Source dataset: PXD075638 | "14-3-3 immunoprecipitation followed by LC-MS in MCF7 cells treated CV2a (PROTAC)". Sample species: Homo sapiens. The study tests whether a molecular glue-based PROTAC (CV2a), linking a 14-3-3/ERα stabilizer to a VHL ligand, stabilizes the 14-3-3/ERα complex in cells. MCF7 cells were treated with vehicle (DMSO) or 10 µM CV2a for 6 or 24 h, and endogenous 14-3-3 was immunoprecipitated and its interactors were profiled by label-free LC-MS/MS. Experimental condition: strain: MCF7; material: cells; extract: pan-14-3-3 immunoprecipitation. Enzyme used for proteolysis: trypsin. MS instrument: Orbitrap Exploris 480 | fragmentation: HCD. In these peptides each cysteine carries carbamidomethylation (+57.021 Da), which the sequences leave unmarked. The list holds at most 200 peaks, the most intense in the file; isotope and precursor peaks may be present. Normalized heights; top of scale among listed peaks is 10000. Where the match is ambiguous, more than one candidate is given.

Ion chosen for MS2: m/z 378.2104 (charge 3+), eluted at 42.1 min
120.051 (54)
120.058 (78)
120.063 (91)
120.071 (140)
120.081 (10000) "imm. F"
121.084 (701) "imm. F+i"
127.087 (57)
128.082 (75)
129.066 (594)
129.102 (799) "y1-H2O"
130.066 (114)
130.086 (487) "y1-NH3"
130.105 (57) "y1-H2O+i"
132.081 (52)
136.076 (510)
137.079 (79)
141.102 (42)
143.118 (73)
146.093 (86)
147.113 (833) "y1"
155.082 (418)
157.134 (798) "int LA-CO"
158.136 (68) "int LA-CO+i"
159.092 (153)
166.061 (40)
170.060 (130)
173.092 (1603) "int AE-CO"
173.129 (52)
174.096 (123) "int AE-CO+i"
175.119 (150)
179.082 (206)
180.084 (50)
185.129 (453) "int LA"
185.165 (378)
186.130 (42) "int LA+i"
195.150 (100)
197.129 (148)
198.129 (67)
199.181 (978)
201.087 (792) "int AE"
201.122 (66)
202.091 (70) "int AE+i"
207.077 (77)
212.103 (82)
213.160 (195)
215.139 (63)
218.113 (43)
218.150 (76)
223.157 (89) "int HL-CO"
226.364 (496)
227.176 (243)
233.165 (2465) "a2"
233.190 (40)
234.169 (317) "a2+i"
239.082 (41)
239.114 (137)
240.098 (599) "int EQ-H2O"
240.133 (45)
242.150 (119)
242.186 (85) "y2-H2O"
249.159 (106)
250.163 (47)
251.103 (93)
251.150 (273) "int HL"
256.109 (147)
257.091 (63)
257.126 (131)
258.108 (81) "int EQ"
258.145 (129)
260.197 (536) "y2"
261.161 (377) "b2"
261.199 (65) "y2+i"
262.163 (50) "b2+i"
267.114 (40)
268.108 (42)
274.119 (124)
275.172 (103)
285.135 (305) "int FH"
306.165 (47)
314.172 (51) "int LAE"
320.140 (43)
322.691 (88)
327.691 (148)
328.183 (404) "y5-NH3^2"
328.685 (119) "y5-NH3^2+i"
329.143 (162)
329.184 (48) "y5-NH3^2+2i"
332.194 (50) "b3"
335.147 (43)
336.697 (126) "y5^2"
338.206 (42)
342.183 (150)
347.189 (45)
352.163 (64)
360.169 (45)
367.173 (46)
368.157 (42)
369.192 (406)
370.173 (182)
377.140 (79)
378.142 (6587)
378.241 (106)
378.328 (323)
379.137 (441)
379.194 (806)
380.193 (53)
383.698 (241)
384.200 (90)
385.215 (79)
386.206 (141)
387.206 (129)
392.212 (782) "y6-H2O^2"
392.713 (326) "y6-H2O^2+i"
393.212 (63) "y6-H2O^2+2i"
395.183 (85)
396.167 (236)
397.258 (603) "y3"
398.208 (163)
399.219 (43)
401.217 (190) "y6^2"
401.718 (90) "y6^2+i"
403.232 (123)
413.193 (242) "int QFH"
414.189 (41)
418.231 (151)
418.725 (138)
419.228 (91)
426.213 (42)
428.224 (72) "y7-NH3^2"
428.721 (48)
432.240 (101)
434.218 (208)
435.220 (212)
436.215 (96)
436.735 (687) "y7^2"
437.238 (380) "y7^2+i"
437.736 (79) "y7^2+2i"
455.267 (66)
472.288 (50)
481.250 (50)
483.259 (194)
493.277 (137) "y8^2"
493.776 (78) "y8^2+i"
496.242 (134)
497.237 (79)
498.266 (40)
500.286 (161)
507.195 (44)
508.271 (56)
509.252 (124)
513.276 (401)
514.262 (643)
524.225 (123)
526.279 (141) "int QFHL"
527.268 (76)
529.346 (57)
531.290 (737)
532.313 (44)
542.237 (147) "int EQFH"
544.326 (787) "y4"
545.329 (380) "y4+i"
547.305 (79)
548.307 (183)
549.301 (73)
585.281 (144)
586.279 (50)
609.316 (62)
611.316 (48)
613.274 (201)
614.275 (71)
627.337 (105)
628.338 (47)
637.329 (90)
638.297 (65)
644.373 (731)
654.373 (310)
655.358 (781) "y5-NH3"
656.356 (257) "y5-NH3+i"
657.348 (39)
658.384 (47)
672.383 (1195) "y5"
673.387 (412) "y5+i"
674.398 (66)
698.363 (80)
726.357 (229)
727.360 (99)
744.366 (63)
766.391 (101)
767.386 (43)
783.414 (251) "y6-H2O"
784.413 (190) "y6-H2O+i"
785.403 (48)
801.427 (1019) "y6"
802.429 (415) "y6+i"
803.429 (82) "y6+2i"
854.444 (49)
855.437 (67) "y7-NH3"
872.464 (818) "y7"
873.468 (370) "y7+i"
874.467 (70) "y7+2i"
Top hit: FLAEQFHLK (99%)
Modified residues: none | Formula: C55H81N13O13 | Error: +1.5 ppm | Matched intensity: 56% | Protein match: TBC1 domain family member 1 (TBC1D1, Q86TI0) | Residues: 812-820 | Organism: Homo sapiens | Observed mass: 1131.609 Da